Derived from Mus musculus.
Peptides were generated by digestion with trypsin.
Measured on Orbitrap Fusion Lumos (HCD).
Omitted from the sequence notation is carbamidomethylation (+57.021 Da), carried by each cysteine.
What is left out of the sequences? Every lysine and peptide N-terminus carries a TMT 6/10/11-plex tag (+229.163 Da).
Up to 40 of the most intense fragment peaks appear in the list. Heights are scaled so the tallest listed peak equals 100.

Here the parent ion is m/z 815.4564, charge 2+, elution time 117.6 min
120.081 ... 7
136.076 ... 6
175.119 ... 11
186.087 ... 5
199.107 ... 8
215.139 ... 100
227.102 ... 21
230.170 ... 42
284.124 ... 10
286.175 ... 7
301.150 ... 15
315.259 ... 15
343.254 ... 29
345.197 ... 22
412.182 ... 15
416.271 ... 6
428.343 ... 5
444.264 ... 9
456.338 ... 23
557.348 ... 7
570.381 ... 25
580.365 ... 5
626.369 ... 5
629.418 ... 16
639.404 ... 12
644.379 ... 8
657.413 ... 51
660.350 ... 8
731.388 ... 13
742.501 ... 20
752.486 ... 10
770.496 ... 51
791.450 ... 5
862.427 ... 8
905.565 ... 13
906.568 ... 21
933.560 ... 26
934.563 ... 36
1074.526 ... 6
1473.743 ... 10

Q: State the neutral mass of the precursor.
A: The value is 1628.898 Da, the product of (m/z − 1.00728) and 2.

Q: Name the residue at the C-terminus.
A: V (valine).

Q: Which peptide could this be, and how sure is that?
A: LINSLYPEGQAPV
ID confidence: 99%

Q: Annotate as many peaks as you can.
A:
- 136.076: immonium Y
- 186.087: GQ internal
- 199.107: PE-CO internal
- 215.139: y2
- 227.102: PE internal
- 230.170: whole tag
- 284.124: PEG internal
- 286.175: y3
- 315.259: a1
- 343.254: b1
- 412.182: PEGQ internal
- 428.343: a2
- 456.338: b2
- 570.381: b3
- 629.418: a4
- 639.404: b4-H2O
- 657.413: b4
- 742.501: a5
- 752.486: b5-H2O
- 770.496: b5
- 905.565: a6
- 933.560: b6

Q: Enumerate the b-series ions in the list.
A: b1, b2, b3, b4, b5 and b6.